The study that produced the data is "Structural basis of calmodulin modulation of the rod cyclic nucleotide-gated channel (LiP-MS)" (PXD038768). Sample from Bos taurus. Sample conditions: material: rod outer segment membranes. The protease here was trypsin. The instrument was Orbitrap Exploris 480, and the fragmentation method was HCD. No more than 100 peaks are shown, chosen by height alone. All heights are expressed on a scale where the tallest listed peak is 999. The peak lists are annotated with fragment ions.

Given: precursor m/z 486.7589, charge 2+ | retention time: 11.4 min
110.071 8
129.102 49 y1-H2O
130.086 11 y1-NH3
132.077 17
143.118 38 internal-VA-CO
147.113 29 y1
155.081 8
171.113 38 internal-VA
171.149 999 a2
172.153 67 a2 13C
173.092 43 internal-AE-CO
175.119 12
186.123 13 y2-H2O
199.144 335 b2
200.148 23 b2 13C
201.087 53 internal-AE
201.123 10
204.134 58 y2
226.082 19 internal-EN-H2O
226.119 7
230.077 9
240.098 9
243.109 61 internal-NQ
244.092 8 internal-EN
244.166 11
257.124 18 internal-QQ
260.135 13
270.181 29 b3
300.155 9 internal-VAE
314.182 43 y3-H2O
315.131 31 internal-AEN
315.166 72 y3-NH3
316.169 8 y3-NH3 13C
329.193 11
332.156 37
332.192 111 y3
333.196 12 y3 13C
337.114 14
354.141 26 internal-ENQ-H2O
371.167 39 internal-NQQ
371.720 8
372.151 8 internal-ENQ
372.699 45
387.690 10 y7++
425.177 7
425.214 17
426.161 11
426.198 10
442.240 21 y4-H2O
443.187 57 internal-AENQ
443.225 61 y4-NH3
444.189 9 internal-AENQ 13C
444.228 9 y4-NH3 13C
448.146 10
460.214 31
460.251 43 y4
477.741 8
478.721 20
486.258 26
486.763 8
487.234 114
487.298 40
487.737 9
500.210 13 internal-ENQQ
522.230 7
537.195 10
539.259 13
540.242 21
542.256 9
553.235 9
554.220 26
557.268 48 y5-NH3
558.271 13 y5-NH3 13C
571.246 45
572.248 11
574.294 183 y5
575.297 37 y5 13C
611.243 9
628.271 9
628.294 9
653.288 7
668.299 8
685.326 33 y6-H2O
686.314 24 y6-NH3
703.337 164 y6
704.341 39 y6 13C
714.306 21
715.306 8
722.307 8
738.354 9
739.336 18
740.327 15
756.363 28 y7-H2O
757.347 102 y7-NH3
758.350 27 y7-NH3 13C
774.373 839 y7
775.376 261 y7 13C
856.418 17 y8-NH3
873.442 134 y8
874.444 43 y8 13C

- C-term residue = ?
  Lysine (K).

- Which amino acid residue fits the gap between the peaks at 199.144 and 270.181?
  Taking the difference yields 71.037, in agreement with alanine (A), residue mass 71.037.

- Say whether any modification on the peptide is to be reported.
  Modifications to report: none.

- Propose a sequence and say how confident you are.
  VVAENQQGK (0.99)

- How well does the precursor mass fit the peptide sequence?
  Expected m/z 486.7591; deviation -0.4 ppm.